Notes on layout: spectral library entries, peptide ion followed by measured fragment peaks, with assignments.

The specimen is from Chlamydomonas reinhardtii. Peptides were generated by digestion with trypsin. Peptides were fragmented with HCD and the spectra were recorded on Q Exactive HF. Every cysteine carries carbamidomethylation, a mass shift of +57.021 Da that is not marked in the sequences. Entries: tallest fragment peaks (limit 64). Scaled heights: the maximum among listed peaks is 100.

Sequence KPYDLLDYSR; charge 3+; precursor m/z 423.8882
112.087/3.3 "R-NH3 immonium"
115.087/2.9
116.071/5.4
119.049/3.0
120.081/7.4
129.102/7.7
130.061/4.9
131.071/2.7
136.076/29.2 "Y immonium"
147.101/4.1
147.112/2.5
158.092/13.4 "y1-NH3"
173.129/10.2
175.119/41.4 "y1"
183.113/13.1
185.165/6.6
197.164/3.7
201.123/15.2 "DL-CO internal"
202.118/2.6
209.128/3.0 "b2-NH3"
226.155/19.4 "b2"
227.113/3.1
229.119/7.5 "DL internal"
233.092/3.5 "YS-H2O internal"
233.129/3.4 "PY-CO internal"
244.140/2.4 "y2-H2O"
245.124/21.5 "y2-NH3"
251.102/23.7 "YS internal"
260.197/2.6
261.123/2.6 "PY internal"
262.151/36.0 "y2"
274.186/3.5
279.098/8.7 "YD internal"
339.239/8.4
371.207/7.0 "b3-H2O"
376.150/36.7 "PYD internal"
389.217/8.9 "b3"
395.203/2.4
407.203/5.4 "y3-H2O"
408.191/5.4 "y3-NH3"
421.255/15.0
461.243/8.0
486.236/10.2 "b4-H2O"
487.221/5.5 "b4-NH3"
489.235/14.4 "PYDL internal"
502.300/3.8
504.246/33.3 "b4"
522.232/9.5 "y4-H2O"
523.226/6.9
534.337/3.7
540.156/2.7
540.241/100.0 "y4"
540.327/2.6
571.321/3.1
572.309/4.5
589.338/7.6 "a5"
599.318/8.3 "b5-H2O"
617.329/76.2 "b5"
617.432/3.1
621.375/16.4
634.356/4.1
653.325/9.7 "y5"
730.412/4.2 "b6"
845.442/3.1 "b7"
How sure: high, 99%

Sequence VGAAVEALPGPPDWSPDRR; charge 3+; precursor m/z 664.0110
101.072/4.9
104.053/18.9
110.072/10.1
120.081/10.3
127.086/6.6
129.091/6.5
129.102/9.4 "a2"
130.086/7.1
131.070/13.0
133.061/11.2
136.076/47.8
146.063/6.5
147.102/100.0
147.113/13.4
149.081/9.3
155.082/16.6
157.097/19.0 "b2"
159.092/6.6 "W immonium"
171.101/59.5
175.119/15.9 "y1"
183.113/8.7
191.085/8.9
200.103/20.6 "GAA internal"
203.128/10.6
205.107/6.7
207.113/5.3
209.103/6.3
217.133/9.0
219.080/8.6
221.139/8.1
226.118/5.4
228.134/23.8 "b3"
229.118/5.7
235.108/6.7
242.150/7.8 "AAV internal"
271.176/13.8 "a4"
299.172/21.2 "b4"
300.149/6.6
327.167/4.9
331.220/17.5 "y2"
364.132/5.7
408.709/5.4 "y6++"
464.214/14.8 "PGPPD internal"
563.277/6.3 "y9++"
591.783/4.8 "y10++"
618.316/5.1
618.820/10.8
631.800/6.9 "y11-NH3++"
640.312/35.8 "y11++"
696.854/7.2 "y12++"
732.373/12.5 "y13++"
769.389/10.6
772.430/6.0
788.383/5.7 "y14-NH3++"
796.893/16.3 "y14++"
804.905/5.6
816.414/7.0 "y6"
846.426/8.6 "y15++"
846.929/11.3 "y15++ iso1"
882.438/4.7
945.971/6.8 "y18++"
1235.622/8.5
1236.624/16.2
1237.611/5.0
How sure: high, 99%

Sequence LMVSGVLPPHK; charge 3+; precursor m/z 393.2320
110.072/50.3 "H immonium"
111.138/11.8
118.283/10.2
120.081/31.7
129.102/25.1 "y1-H2O"
130.066/21.1
131.574/12.6
132.101/13.5
147.113/15.6 "y1"
149.023/58.4
151.028/28.9
156.077/27.6
157.134/22.4
159.113/16.4
169.134/96.1
170.438/13.0
175.119/42.9
199.181/44.2
203.122/51.0
217.137/58.4 "a2"
226.119/14.4 "VSG-H2O internal"
235.118/24.5
244.129/22.1 "VSG internal"
248.602/12.7
255.149/14.9
266.161/27.8 "y2-H2O"
272.174/23.9
284.171/39.9 "y2"
314.112/13.5
315.202/13.5
349.503/11.9
350.183/18.4
357.212/18.2 "SGVL internal"
358.069/48.2
376.259/35.8
381.222/28.2 "y3"
413.786/14.0
429.966/12.4
478.277/100.0 "y4"
488.262/15.5
512.624/16.4
747.447/22.0 "y7"
834.483/32.5 "y8"
How sure: high, 99%

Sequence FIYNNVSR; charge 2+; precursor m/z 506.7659
110.072/6.4
112.087/1.0 "R-NH3 immonium"
120.081/44.8 "F immonium"
123.988/2.9
129.103/1.1
136.076/14.5 "Y immonium"
158.092/2.1 "y1-NH3"
160.043/1.3
175.119/10.1 "y1"
176.020/1.2
178.053/9.7
181.096/1.5
187.024/2.5
192.015/2.4
192.999/3.6
194.031/1.1
199.181/15.1
209.103/1.8
210.025/100.0
212.041/2.9
215.139/1.5
221.103/1.8
227.175/6.1
229.093/1.2 "NN internal"
233.165/42.4 "a2"
245.124/1.2 "y2-NH3"
249.098/3.1
249.160/1.3
261.160/6.1 "b2"
262.150/3.4 "y2"
267.109/2.6
271.176/1.2
278.034/7.2
278.114/3.6 "YN internal"
288.203/1.4
296.044/1.1
320.135/1.3
328.161/1.0 "NNV internal"
330.185/19.0
338.147/1.2
361.219/1.8 "y3"
380.193/1.0
385.701/4.8
392.157/3.6 "YNN internal"
394.708/4.5
420.994/2.0
451.259/7.3
451.747/1.1
452.272/1.1
458.238/1.4 "y4-NH3"
463.229/1.1
475.263/4.2 "y4"
522.304/12.9
572.276/1.7 "y5-NH3"
589.306/10.9 "y5"
659.363/10.5
734.360/1.5
735.343/3.9 "y6-NH3"
752.368/46.1 "y6"
752.510/1.1
770.394/1.4
788.406/14.8
865.448/3.6 "y7"
901.485/2.9
How sure: high, 99%

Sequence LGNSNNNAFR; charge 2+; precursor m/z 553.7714
110.071/9.9
129.102/6.0
133.043/8.7
136.076/56.2
141.102/31.2
143.117/9.4 "a2"
145.097/22.7
169.097/29.8
170.092/11.0
171.113/20.1 "b2"
172.071/7.7
173.092/100.0
173.129/8.2
175.119/37.8 "y1"
177.087/8.1
183.149/17.9
202.082/5.6
211.143/6.8
215.085/9.6
215.139/9.8
217.082/7.2
226.118/7.6
232.111/60.0
244.165/8.1
249.160/80.3
255.145/15.2
260.104/6.5
260.126/31.6
266.160/6.8
268.165/6.8
272.171/42.3
277.154/72.2
278.133/25.4
284.171/17.8
289.096/8.1
322.187/16.8 "y2"
334.176/5.9
360.191/35.2
373.208/6.7
378.203/34.2
393.224/14.2 "y3"
403.235/15.7
431.230/18.2
479.729/8.7
484.259/14.0
507.269/13.6 "y4"
518.783/13.7
536.270/6.7
583.331/12.3
621.308/18.7 "y5"
712.370/9.2
735.354/20.4 "y6"
748.378/11.1
822.386/29.5 "y7"
826.418/43.6
832.372/7.4
849.410/17.7
936.432/10.6 "y8"
939.506/18.9
940.496/9.0
958.455/6.4
976.422/15.2 "y9-NH3"
977.412/7.1
993.447/36.2 "y9"
How sure: high, 99%

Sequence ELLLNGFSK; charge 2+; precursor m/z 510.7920
102.055/7.7 "a1"
104.053/4.8
110.072/52.8
120.081/39.9 "F immonium"
129.066/5.7
129.092/3.7
129.102/16.1 "y1-H2O"
130.086/8.2 "y1-NH3"
131.070/3.9
133.061/5.1
136.076/10.3
141.066/4.5
147.101/19.1
147.113/15.1 "y1"
157.133/3.4
166.062/5.1
173.129/7.0
175.119/5.7
185.128/4.8
187.090/5.3
191.118/5.4
197.128/31.3
199.180/22.7 "LL-CO internal"
201.124/4.1
215.139/100.0 "a2"
215.160/5.0
216.134/9.6 "y2-H2O"
225.123/15.5 "b2-H2O"
227.103/7.0
227.175/7.0 "LL internal"
229.155/5.7
234.145/38.6 "y2"
235.092/5.6
243.134/41.8 "b2"
249.160/3.9
257.139/8.7
263.086/4.9
268.107/8.0
285.134/32.2
310.212/5.7
319.140/3.6 "NGF internal"
320.124/6.2
338.209/10.3 "b3-H2O"
346.148/3.7
356.215/4.4 "b3"
381.214/9.6 "y3"
387.200/4.9
389.147/3.6
416.261/5.1
438.234/30.9 "y4"
446.271/3.4 "y8++"
482.260/3.4
483.261/3.7
535.250/10.9 "y5-NH3"
536.239/6.7
552.280/15.7 "y5"
553.262/79.7
648.335/6.3 "y6-NH3"
665.363/15.4 "y6"
666.346/39.9
698.365/4.3
745.414/3.4
778.447/9.9 "y7"
779.438/21.3
How sure: high, 99%